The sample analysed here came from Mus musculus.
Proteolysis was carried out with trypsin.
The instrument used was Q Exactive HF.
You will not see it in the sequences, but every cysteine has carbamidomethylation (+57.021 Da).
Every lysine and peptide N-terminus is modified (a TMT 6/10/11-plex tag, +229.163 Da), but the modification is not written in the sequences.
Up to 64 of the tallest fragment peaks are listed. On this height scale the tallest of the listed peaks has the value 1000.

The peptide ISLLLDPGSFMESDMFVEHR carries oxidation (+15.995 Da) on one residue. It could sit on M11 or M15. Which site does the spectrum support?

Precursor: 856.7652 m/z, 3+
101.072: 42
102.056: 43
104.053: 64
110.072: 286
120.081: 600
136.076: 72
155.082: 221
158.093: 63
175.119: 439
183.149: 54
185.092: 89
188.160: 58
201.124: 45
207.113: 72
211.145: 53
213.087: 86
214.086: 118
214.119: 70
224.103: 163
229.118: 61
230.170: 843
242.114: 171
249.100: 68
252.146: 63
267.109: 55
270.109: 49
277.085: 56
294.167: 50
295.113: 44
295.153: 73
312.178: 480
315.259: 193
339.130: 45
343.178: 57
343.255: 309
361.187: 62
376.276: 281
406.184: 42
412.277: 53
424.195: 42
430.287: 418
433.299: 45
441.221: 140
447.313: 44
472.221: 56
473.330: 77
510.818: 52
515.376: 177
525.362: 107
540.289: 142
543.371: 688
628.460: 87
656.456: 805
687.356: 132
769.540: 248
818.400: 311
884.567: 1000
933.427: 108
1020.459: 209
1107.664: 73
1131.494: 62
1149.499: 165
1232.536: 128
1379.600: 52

The signal assigned to y6 at 818.400, y8 at 1020.459 and y9 at 1149.499 is compatible with M11 and not with M15. The modification sits at M11, so the peptide is ISLLLDPGSFM(+15.99)ESDMFVEHR.

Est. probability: 0.99
Fragment annotation:
- 175.119: y1
- 312.178: y2
- 441.221: y3
- 540.289: y4
- 687.356: y5
- 818.400: y6
- 933.427: y7
- 1020.459: y8
- 1149.499: y9
- 343.255: b1
- 430.287: b2
- 543.371: b3
- 656.456: b4
- 769.540: b5
- 884.567: b6
- 158.093: y1-NH3
- 294.167: y2-H2O
- 295.153: y2-NH3
- 424.195: y3-NH3
- 1131.494: y9-H2O
- 1232.536: y10-CH4SO
- 1379.600: y11-CH4SO
- 412.277: b2-H2O
- 525.362: b3-H2O
- 1107.664: b9-H2O
- 315.259: a1
- 515.376: a3
- 628.460: a4
- 155.082: PG internal
- 185.092: DP-CO internal
- 201.124: SL internal
- 213.087: DP internal
- 224.103: PGS-H2O internal
- 229.118: LD internal
- 242.114: PGS internal
- 249.100: EH-H2O internal
- 267.109: EH internal
- 270.109: DPG internal
- 277.085: M(+15.99)E internal
- 295.113: FM(+15.99) internal
- 102.056: immonium E
- 104.053: immonium M
- 110.072: immonium H
- 120.081: immonium F
- 230.170: intact tag